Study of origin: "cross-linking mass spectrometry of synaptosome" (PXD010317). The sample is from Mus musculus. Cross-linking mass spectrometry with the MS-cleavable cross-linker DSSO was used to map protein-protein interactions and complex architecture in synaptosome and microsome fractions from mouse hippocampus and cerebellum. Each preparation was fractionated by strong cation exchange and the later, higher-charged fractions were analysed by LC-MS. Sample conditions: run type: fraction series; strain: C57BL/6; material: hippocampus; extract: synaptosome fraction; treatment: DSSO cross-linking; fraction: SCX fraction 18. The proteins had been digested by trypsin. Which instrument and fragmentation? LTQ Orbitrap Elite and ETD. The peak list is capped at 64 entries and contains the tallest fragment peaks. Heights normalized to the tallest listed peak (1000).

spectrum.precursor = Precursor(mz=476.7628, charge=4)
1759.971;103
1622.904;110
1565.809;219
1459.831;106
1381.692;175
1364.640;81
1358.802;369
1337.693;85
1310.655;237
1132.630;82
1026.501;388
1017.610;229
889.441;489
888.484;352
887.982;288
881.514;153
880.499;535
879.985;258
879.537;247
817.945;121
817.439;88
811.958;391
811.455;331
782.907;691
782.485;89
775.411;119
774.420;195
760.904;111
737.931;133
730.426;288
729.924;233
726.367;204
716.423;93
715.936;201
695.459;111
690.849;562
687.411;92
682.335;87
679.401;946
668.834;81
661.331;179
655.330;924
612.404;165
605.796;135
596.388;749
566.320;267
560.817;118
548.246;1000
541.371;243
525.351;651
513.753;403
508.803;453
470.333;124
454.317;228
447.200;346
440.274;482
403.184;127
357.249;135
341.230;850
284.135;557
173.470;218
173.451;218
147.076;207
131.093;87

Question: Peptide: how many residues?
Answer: 17 amino acid residues.

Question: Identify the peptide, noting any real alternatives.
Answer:
* EHYTLIDHSPVAAILPK (prob. 99%)

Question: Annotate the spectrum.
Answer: [(357.249, "y3 +LPK"), (470.333, "y4 +I"), (541.371, "y5 +A"), (612.404, "y6 +A"), (131.093, "z1 +K"), (341.230, "z3 +LP"), (454.317, "z4 +I"), (525.351, "z5 +A"), (596.388, "z6 +A"), (695.459, "z7 +V"), (879.537, "z9 +SP"), (440.274, "z9++"), (508.803, "z10++ +H"), (566.320, "z11++ +D"), (679.401, "z13++ +LI"), (729.924, "z14++ +T"), (811.455, "z15++ +Y"), (879.985, "z16++ +H"), (147.076, "c1 +E"), (284.135, "c2 +H"), (447.200, "c3 +Y"), (548.246, "c4 +T"), (661.331, "c5 +L"), (774.420, "c6 +I"), (889.441, "c7 +D"), (1026.501, "c8 +H"), (513.753, "c8++"), (605.796, "c10++ +SP"), (655.330, "c11++ +V"), (690.849, "c12++ +A"), (726.367, "c13++ +A"), (782.907, "c14++ +I"), (887.982, "c16++ +LP"), (1017.610, "z10+H"), (1132.630, "z11+H"), (1358.802, "z13+H"), (1622.904, "z15+H"), (1759.971, "z16+H"), (730.426, "z14++ isotope"), (811.958, "z15++ isotope"), (888.484, "c16++ isotope")]

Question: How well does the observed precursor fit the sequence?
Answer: Calculation gives m/z 476.7624, hence an error of +0.9 ppm.